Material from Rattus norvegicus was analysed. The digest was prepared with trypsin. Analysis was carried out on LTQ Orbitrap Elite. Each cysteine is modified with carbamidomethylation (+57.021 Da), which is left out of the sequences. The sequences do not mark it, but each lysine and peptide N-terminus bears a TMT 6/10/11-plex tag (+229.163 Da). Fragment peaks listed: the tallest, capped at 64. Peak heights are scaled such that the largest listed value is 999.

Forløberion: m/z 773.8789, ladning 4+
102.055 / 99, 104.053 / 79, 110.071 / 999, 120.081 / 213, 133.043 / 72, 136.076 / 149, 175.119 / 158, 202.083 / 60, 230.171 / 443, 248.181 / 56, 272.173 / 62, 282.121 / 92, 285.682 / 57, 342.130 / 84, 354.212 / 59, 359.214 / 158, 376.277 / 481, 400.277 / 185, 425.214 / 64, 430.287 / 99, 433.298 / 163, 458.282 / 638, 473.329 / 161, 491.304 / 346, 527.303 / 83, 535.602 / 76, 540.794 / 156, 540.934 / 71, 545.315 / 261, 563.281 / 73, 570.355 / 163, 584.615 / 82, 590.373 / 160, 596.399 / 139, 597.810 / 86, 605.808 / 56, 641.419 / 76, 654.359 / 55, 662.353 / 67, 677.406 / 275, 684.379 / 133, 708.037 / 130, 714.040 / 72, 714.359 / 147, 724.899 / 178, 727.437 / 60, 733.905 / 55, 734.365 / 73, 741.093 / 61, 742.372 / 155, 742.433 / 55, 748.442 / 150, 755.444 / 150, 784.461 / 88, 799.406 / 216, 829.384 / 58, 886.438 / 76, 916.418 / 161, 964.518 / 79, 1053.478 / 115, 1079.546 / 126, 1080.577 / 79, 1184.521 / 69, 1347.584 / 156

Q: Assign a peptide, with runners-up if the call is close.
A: GIPVMGHSEGICHM[Oxidation]YVDSEASVDK
Match confidence: secure

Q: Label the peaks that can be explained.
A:
- 102.055: imm(E)
- 104.053: imm(M)
- 110.071: imm(H)
- 133.043: imm(C(cam))
- 136.076: imm(Y)
- 230.171: cleaved tag
- 282.121: int GHS
- 376.277: y1
- 400.277: b2
- 491.304: y2
- 535.602: b13³⁺
- 584.615: b14³⁺
- 590.373: y3
- 596.399: b4
- 597.810: b10²⁺
- 654.359: b11²⁺
- 677.406: y4
- 727.437: b5
- 734.365: b12²⁺
- 748.442: y5
- 784.461: b6
- 964.518: y7
- 1079.546: y8